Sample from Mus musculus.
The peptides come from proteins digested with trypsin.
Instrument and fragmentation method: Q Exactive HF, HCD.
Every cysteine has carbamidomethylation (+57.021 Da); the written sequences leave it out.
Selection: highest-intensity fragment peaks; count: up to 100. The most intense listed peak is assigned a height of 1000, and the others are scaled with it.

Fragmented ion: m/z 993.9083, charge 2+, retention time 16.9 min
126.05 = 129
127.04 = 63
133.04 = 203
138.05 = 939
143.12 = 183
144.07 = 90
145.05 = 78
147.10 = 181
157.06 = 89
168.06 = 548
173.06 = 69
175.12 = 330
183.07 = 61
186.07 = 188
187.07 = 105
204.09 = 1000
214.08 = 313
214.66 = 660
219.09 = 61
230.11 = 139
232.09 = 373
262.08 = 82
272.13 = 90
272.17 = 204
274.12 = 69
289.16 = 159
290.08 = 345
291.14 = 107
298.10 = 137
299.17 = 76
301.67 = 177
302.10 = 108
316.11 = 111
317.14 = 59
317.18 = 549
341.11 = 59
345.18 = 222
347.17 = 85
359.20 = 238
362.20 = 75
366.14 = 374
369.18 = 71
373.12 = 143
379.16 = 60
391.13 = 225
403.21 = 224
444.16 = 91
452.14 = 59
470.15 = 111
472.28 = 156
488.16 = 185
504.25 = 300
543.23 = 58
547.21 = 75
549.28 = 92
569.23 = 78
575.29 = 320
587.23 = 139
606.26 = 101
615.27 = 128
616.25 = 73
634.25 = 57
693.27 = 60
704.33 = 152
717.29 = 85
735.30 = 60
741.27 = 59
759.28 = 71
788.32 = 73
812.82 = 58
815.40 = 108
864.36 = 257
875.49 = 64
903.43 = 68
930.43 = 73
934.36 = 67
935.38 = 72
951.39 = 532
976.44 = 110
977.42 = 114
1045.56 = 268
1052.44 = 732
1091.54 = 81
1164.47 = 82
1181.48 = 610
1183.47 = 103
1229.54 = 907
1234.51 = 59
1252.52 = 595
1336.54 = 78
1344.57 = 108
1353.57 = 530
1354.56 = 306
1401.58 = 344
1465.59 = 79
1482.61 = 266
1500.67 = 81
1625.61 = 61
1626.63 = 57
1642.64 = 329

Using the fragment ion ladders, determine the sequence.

The precursor, m/z 993.9083 with charge state 2+, has neutral mass 1985.802 Da.

y series, C-terminal end first, starting from the mass of water plus a proton (19.018):
y1 175.12: +156.10 = R
y2 289.16: +114.04 = N
y3 403.21: +114.05 = N
y4 504.25: +101.04 = T
y5 575.29: +71.04 = A
y6 704.33: +129.04 = E
y7 864.36: +160.03 = C(+57.02)
y8 951.39: +87.03 = S
y9 1052.44: +101.05 = T
y10 1181.48: +129.04 = E
y11 1252.52: +71.04 = A
y12 1353.57: +101.05 = T
y13 1482.61: +129.04 = E
y14 1642.64: +160.03 = C(+57.02)
Step from the final y ion to the whole peptide (MH+): 344.17 = unidentified residues

Take a proton (1.007) as the start and read the b series from the N-terminus:
b? 232.09: +231.08 = a gap that fits A + C(+57.02) (order open)
b? 345.18: +113.09 = L/I
b? 634.25: +289.07 = a gap that fits C(+57.02) + E (order open)
b? 735.30: +101.05 = T
b? 935.38: +200.08 = a gap that fits A + E (order open)

Partial sequence: [231.08 Da]LCETAETSCEATNNR. Mass does not tell L from I, so L stands for either.

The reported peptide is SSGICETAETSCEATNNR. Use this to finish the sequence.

SSG accounts for the 231.08 gap (calc. 231.086).
Its calculated mass is 1985.805 Da, and the precursor gives 1985.802.

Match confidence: high
Fragment assignments: 133.04 is imm(C(cam)), 157.06 is b2-H2O+, 175.12 is y1+, 214.08 is b3-H2O+, 232.09 is b3+, 289.16 is y2+, 317.18 is a4+, 345.18 is b4+, 373.12 is internal CET-H2O, 391.13 is internal CET, 403.21 is y3+, 504.25 is y4+, 575.29 is y5+, 634.25 is b6+, 704.33 is y6+, 717.29 is b7-H2O+, 735.30 is b7+, 788.32 is b8-H2O+, 812.82 is y14-H2O++, 864.36 is y7+, 934.36 is y8-NH3+, 935.38 is b9+, 951.39 is y8+, 1052.44 is y9+, 1181.48 is y10+, 1234.51 is y11-H2O+, 1252.52 is y11+, 1336.54 is y12-NH3+, 1353.57 is y12+, 1465.59 is y13-NH3+, 1482.61 is y13+, 1625.61 is y14-NH3+, 1642.64 is y14+